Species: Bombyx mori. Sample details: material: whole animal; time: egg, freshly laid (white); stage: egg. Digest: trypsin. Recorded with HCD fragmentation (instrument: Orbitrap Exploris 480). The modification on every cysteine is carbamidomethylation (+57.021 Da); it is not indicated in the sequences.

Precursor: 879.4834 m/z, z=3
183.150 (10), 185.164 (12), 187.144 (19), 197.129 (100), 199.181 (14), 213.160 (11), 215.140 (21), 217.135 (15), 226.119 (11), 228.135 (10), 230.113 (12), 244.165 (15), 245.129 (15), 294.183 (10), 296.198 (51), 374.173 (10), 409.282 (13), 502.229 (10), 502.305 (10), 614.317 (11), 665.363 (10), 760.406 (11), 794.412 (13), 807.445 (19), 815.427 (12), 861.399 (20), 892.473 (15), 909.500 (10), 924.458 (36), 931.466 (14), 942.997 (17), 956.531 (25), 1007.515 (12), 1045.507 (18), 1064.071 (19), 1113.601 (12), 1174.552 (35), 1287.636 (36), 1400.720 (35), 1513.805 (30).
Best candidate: LTPVVLETGNVLLIENHEYGQGLK (confidence 99%)
Mods: none; Molecular formula: C119H194N30O37; Theoretical neutral mass: 2635.4221 Da; Precursor error: +2.4 ppm; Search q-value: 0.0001; Precursor neutral mass: 2635.428 Da; Residues whose order the peaks leave open: L1-T2, P3-V4, V5-L6, G9-V11, G20-K24
Peak assignments: 197.129 (b2-H2O); 296.198 (internal PVV); 1287.636 (y11); 1174.552 (y10); 1400.720 (y12); 1513.805 (y13); 215.140 (b2); 187.144 (a2); 1045.507 (y9); 942.997 (y17^2); 892.473 (y16^2); 931.466 (y8); 409.282 (internal PVVL); 794.412 (y7); 1113.601 (y20^2); 1007.515 (y18^2); 185.164 (internal VL-CO); 213.160 (internal VL); 294.183 (b3-H2O); 502.305 (y5); 665.363 (y6)